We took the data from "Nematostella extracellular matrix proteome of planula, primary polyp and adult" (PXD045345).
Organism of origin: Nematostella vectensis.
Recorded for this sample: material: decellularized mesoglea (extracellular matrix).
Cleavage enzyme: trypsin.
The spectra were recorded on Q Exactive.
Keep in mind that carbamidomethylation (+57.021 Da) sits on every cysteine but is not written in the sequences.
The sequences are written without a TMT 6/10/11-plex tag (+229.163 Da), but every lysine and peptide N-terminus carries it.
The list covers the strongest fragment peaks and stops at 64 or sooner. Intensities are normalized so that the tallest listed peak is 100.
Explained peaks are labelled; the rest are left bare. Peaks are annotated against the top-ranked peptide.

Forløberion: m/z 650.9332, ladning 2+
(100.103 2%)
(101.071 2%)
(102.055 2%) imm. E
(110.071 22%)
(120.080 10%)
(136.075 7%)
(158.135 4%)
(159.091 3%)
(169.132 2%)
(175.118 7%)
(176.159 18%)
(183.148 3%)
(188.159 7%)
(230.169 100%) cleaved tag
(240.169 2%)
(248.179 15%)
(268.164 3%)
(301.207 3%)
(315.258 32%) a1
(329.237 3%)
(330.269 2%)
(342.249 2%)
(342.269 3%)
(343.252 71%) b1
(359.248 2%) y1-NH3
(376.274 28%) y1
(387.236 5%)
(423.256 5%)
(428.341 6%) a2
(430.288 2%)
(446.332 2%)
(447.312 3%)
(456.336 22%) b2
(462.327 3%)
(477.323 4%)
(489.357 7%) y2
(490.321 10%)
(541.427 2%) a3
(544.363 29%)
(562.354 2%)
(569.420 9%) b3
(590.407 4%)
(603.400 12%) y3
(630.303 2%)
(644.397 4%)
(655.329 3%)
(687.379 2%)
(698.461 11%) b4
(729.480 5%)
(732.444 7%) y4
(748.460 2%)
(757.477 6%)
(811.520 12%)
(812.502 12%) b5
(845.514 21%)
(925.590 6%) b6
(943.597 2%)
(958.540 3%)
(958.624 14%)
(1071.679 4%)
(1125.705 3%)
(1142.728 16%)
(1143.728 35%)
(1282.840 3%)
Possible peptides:
1) ILLENIK: 99%
Modifications: only the fixed ones | Explained intensity: 50% | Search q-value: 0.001 | From protein: Ciliary-associated calcium-binding coiled-coil protein 1 (NEMVEDRAFT_v1g245293, A7SHF5) | Precursor neutral mass: 1299.852 Da